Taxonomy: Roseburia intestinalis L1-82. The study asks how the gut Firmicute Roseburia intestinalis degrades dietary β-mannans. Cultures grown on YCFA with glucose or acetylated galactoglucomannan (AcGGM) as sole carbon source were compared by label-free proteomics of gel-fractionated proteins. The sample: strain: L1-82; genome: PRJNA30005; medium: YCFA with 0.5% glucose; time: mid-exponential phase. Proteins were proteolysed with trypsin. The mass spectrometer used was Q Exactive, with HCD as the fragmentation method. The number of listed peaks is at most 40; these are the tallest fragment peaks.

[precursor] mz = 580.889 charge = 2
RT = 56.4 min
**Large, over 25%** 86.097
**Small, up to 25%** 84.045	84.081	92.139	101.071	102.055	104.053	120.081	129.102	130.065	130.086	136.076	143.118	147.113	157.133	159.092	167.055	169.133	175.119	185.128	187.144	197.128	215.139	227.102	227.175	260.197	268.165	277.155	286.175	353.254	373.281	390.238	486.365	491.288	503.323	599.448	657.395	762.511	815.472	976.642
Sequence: LATIYLLLLK
Certainty: confident, 99%
Runners-up: -
Elemental formula: C58H101N11O13
Calculated mass: 1159.7580 Da
Assignments: 147.113 y1; 260.197 y2; 373.281 y3; 486.365 y4; 599.448 y5; 762.511 y6; 976.642 y8; 185.128 b2; 286.175 b3; 129.102 y1-H2O; 130.086 y1-NH3; 268.165 b3-H2O; 657.395 b6-H2O; 157.133 a2; 187.144 int. TI-CO; 197.128 int. TI-H2O; 215.139 int. TI; 227.175 int. LL; 277.155 int. IY; 390.238 int. IYL; 491.288 int. TIYL; 503.323 int. IYLL; 84.081 immonium K-NH3; 86.097 immonium L/I; 136.076 immonium Y